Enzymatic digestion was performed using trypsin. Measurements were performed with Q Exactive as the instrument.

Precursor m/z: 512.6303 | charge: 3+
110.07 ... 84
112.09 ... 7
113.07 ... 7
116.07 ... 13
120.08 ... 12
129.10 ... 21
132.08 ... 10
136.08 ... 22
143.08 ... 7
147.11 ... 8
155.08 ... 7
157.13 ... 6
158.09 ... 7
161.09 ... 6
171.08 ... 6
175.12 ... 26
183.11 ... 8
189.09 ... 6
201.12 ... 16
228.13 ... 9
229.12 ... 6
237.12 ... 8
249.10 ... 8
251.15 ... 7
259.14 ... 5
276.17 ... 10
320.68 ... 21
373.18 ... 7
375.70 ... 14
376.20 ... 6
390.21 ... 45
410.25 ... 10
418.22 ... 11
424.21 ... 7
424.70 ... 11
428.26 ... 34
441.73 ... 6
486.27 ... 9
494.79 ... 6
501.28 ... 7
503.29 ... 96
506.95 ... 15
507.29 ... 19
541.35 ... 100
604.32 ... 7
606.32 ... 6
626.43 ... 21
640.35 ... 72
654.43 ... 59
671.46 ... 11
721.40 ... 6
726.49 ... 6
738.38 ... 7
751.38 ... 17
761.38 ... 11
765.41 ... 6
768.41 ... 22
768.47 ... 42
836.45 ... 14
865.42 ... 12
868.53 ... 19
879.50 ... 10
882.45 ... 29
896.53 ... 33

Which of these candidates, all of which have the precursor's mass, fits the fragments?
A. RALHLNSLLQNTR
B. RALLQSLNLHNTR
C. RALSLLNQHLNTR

Candidate C, RALSLLNQHLNTR.

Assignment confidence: near certain
Assigned peaks:
imm H: 110.07
imm R-NH3: 112.09
y1-NH3: 158.09
y1: 175.12
internal LS-H2O: 183.11
internal LS: 201.12
internal LN: 228.13
internal HL: 251.15
y2-NH3: 259.14
y2: 276.17
y5 2+: 320.68
y3-NH3: 373.18
y6-H2O 2+: 375.70
y6-NH3 2+: 376.20
y3: 390.21
b4-H2O: 410.25
b4: 428.26
y7 2+: 441.73
y4: 503.29
precursor-NH3 3+: 506.95
precursor-NH3 3+ M+1: 507.29
b5: 541.35
a6: 626.43
y5: 640.35
b6: 654.43
y6-NH3: 751.38
y6: 768.41
b7: 768.47
y7-NH3: 865.42
a8: 868.53
b8-NH3: 879.50
y7: 882.45
b8: 896.53